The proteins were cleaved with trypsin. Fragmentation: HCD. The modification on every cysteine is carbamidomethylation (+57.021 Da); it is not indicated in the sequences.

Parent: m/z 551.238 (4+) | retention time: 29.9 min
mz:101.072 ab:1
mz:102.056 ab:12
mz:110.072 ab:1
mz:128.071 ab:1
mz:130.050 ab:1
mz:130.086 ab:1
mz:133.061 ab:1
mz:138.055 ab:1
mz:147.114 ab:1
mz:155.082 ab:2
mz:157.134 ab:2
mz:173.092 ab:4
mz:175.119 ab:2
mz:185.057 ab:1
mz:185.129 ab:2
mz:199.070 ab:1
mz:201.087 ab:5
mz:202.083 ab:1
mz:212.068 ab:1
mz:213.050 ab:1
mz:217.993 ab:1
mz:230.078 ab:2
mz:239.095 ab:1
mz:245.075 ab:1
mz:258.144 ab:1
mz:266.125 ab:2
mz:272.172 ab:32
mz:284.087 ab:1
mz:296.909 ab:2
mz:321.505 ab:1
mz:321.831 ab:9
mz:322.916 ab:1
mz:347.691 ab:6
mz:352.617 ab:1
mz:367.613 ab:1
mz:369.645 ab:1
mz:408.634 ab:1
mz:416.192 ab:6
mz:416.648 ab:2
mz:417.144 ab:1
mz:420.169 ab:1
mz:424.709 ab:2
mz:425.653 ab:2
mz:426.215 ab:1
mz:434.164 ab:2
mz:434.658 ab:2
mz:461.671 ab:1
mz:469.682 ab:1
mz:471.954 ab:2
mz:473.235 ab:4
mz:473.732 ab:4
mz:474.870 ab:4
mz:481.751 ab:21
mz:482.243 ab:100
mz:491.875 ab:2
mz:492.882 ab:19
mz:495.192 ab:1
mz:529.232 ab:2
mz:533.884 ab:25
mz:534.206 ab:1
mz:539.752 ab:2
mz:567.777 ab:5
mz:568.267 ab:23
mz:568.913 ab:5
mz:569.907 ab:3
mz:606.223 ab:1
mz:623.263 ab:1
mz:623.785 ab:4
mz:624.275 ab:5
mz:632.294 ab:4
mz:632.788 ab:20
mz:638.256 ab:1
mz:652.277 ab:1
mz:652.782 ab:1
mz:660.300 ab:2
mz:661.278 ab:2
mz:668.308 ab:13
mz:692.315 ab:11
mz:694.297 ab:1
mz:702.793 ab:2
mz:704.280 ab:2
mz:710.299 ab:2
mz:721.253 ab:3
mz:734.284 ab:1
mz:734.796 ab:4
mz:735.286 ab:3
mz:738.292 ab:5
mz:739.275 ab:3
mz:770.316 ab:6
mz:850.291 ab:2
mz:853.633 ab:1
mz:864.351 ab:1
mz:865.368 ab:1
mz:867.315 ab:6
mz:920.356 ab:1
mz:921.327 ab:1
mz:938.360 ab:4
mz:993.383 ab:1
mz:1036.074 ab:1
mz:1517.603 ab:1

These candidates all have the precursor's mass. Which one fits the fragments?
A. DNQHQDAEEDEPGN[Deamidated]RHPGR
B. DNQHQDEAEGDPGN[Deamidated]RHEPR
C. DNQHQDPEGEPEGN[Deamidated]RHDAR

Option: B; peptide: DNQHQDEAEGDPGN[Deamidated]RHEPR. Counting the matched b and y ions gives 12 for A, 17 for B and 7 for C.

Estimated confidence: secure, 99%
Interpreted peaks: Q immonium at 101.072, E immonium at 102.056, H immonium at 110.072, PG internal at 155.082, EA-CO internal at 173.092, y1 at 175.119, EA internal at 201.087, a2 at 202.083, b2-H2O at 212.068, b2-NH3 at 213.050, b2 at 230.078, b4-H2O^2+ at 239.095, DE internal at 245.075, QH internal at 266.125, y2 at 272.172, y8^3+ at 321.831, y5^2+ at 347.691, b6^2+ at 369.645, y7-H2O^2+ at 424.709, b7-NH3^2+ at 425.653, b7^2+ at 434.164, b8^2+ at 469.682, y8-H2O^2+ at 473.235, y8-NH3^2+ at 473.732, y8^2+ at 482.243, b4 at 495.192, b9^2+ at 534.206, y9^2+ at 539.752, y10^2+ at 568.267, b5-NH3 at 606.223, y11-H2O^2+ at 623.785, y11-NH3^2+ at 624.275, y11^2+ at 632.788, y12^2+ at 668.308, PGN[Deamidated]RHE internal at 692.315, b6-NH3 at 721.253, b7-NH3 at 850.291, b7 at 867.315, b8-H2O at 920.356, b8-NH3 at 921.327, b8 at 938.360